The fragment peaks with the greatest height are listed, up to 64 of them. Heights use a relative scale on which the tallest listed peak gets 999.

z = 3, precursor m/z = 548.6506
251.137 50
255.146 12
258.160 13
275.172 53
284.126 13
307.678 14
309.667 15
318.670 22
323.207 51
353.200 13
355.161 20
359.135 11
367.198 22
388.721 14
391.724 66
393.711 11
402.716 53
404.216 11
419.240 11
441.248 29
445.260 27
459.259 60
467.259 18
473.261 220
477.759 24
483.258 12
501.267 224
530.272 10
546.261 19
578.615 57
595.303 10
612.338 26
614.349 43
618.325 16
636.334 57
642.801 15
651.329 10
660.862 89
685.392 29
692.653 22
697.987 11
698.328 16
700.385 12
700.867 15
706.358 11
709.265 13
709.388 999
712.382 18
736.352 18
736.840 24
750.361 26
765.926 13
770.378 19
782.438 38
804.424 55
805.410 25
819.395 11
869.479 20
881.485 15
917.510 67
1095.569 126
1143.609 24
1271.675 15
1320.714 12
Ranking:
- ILPPKPESPALPEGAK (confidence 99%)
PTMs: none
Mass error: +0.3 ppm
Intensity explained: 72%
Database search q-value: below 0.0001
From protein: Uncharacterized protein (MXAN_0810, Q1DE50)
Position in protein: 76-91
Order not shown by the fragments: P6-E7, G14-K16
Ions assigned: 709.388 -> y14++, 501.267 -> y5, 473.261 -> y14+++, 1095.569 -> y11, 660.862 -> y13++, 391.724 -> y8++, 636.334 -> internal PPKPES, 275.172 -> y3, 323.207 -> internal PPK, 251.137 -> y5++, 614.349 -> y6, 782.438 -> y8, 685.392 -> y7, 612.338 -> y12++, 355.161 -> internal PEGA, 869.479 -> y9, 700.867 -> y14-NH3++, 307.678 -> y6++, 765.926 -> y15++, 284.126 -> internal PEG, 483.258 -> y5-H2O, 700.385 -> y14-H2O++, 1320.714 -> y13, 404.216 -> y4

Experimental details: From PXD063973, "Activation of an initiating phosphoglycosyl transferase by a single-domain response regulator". Sample organism: Myxococcus xanthus DK 1622. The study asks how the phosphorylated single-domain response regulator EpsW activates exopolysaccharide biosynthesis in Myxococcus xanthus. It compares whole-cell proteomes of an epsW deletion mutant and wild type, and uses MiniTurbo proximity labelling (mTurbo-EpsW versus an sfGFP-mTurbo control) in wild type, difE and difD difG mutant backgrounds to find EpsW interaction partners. Sample conditions: strain: DK1622 background; material: cells. Peptides were produced with trypsin as the protease. MS instrument: Orbitrap Exploris 480 | fragmentation: HCD.